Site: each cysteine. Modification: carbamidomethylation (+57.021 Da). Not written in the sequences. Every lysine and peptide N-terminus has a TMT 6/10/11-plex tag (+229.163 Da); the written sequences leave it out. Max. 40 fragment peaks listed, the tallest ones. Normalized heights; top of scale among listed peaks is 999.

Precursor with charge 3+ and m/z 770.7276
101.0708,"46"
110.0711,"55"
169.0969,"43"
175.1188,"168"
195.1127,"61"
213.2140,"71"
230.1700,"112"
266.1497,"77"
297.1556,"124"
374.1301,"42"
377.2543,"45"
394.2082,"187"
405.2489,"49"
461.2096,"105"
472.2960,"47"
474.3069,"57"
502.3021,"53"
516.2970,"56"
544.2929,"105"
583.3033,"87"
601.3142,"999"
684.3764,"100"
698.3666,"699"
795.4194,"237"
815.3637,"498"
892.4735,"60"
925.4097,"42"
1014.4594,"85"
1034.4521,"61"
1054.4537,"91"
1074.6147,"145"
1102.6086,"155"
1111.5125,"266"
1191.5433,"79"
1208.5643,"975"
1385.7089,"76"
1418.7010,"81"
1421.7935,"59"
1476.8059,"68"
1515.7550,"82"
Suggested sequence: GEGAGPPPPLPPAQPGAEGGGDR [99%]
Molecular formula: C97[13C]4H157N28[15N]O33; Precursor mass error: +0.3 ppm; Intensity explained: 88%; Cleavages seen: 11 of 22; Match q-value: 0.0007
Annotated peaks:
101.0708,"46" Imm-Q
110.0711,"55" ?
169.0969,"43" int PA
175.1188,"168" y1
195.1127,"61" int PP
213.2140,"71" ?
230.1700,"112" whole tag
266.1497,"77" int PPA
297.1556,"124" int PAQ
374.1301,"42" ?
377.2543,"45" ?
394.2082,"187" int PPAQ
405.2489,"49" int PPPL
461.2096,"105" y5
472.2960,"47" ?
474.3069,"57" ?
502.3021,"53" int PPPPL
516.2970,"56" a4
544.2929,"105" b4
583.3033,"87" b5-H2O
601.3142,"999" b5
684.3764,"100" ?
698.3666,"699" b6
795.4194,"237" b7
815.3637,"498" y9
892.4735,"60" b8
925.4097,"42" y10-H2O
1014.4594,"85" y11
1034.4521,"61" ?
1054.4537,"91" ?
1074.6147,"145" a10
1102.6086,"155" b10
1111.5125,"266" y12
1191.5433,"79" y13-NH3
1208.5643,"975" y13
1385.7089,"76" ?
1418.7010,"81" y15
1421.7935,"59" ?
1476.8059,"68" ?
1515.7550,"82" y16

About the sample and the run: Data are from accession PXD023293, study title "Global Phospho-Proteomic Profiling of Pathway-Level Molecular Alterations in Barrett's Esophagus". Species: Homo sapiens. Experimental condition: material: esophageal biopsy; multiplexed: Barrett's esophagus, paired adjacent normal and non-Barrett's control biopsies. The sample was digested using trypsin. What were the spectra measured on? Q Exactive HF-X. These are deconvoluted peaks, so an ion of higher charge, the precursor included, can appear at its 1+ m/z.